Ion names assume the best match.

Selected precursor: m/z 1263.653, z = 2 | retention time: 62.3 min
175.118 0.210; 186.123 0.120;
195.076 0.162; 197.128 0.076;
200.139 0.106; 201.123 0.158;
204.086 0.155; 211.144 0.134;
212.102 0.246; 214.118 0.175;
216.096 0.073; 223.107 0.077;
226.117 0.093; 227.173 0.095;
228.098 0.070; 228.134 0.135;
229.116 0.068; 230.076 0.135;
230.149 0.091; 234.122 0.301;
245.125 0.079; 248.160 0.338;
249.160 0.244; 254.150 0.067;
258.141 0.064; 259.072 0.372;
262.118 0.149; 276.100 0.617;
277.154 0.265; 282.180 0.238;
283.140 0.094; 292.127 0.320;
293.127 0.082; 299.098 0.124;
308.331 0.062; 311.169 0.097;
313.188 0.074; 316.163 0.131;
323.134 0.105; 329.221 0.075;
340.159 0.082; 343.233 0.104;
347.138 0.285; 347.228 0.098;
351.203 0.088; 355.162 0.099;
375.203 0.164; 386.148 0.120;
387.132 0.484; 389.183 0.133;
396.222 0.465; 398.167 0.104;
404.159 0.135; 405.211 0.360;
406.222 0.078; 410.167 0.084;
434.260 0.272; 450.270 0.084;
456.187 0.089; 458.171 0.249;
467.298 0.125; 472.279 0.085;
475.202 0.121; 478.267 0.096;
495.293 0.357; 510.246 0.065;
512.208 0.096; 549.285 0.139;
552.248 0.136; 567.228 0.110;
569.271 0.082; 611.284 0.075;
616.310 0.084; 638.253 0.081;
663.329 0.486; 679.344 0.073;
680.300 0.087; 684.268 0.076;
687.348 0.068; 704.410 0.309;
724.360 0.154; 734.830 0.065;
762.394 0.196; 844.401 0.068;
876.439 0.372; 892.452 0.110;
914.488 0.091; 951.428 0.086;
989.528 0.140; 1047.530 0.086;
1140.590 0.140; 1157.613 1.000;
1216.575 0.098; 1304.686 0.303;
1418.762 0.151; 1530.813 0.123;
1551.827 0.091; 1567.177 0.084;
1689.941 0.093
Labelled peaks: 248.160 = y2; 347.228 = y3; 434.260 = y4; 549.285 = y5; 663.329 = y6; 762.394 = y7; 876.439 = y8; 989.528 = y9; 1157.613 = y11; 1304.686 = y12; 277.154 = b2; 405.211 = b3; 552.248 = b4; 680.300 = b5; 230.149 = y2-H2O; 329.221 = y3-H2O; 1140.590 = y11-NH3; 616.310 = b5-CH4SO; 687.348 = b6-CH4SO; 249.160 = a2; 216.096 = ASG internal; 282.180 = PAI internal; 316.163 = FPA internal; 347.138 = M(ox)QA internal; 396.222 = PAIN internal; 404.159 = QM(ox)Q internal; 495.293 = PAINV internal
Leading candidate: LYQM(ox)QASGTLLFPAINVNDSVTK, 99%
Modified residues: oxidation on M4
Elemental formula: C112H180N28O36S
Matched intensity: 41%
Backbone bonds with an ion: 14 of 22
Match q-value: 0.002
Neutral mass: 2525.291 Da
Stretches of unproven order: L1-Y2, A6-L11, P13-A14, T22-K23

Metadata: The digest was prepared with trypsin. Fragmentation type: HCD.